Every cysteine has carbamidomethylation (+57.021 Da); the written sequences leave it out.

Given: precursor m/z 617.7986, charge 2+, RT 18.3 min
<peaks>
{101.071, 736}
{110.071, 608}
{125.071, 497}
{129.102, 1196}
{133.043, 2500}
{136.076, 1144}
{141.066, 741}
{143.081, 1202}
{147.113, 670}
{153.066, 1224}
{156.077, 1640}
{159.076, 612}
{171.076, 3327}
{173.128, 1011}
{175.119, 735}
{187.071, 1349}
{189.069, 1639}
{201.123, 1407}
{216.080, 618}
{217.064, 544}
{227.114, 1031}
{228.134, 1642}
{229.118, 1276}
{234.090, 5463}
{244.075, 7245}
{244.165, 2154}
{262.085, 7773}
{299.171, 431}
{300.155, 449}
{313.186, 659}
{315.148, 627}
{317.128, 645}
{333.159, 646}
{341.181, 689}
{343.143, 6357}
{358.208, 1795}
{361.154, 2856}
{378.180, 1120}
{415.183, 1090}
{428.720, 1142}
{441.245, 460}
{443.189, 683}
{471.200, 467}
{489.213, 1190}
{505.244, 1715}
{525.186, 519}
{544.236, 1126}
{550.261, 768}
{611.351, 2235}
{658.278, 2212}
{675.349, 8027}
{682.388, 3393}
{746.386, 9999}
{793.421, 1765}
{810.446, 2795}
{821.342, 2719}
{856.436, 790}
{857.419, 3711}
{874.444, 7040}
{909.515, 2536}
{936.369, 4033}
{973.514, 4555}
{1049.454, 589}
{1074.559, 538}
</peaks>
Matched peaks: y7 (746.386), y6 (675.349), b2 (262.085), b2-H2O (244.075), y8 (874.444), b3-H2O (343.143), a2 (234.090), y9 (973.514), y8-NH3 (857.419), y7-CH4SO (682.388), b3 (361.154), y8-CH4SO (810.446), y9-CH4SO (909.515), a1 (133.043), y6-CH4SO (611.351), y2 (244.165), y3 (358.208), y4 (505.244), int VQ (228.134), int TV (201.123), y1-H2O (129.102), b4 (489.213), int TV-CO (173.128), imm. Q (101.071), y3-NH3 (341.181), y1 (147.113), a3 (333.159), y10 (1074.559), b4-H2O (471.200), y4-CH4SO (441.245), int VQA (299.171)
Top hit: CTVQAGLM[Oxidation]NPK
Confidence: 0.99
Molecular formula: C50H87N15O17S2
Explained intensity: 70%
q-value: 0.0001
Neutral mass: 1233.583 Da
Order not fixed by the main ion series: G6-L7

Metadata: enzyme=trypsin. Fragmentation: HCD; instrument: Orbitrap Exploris 480.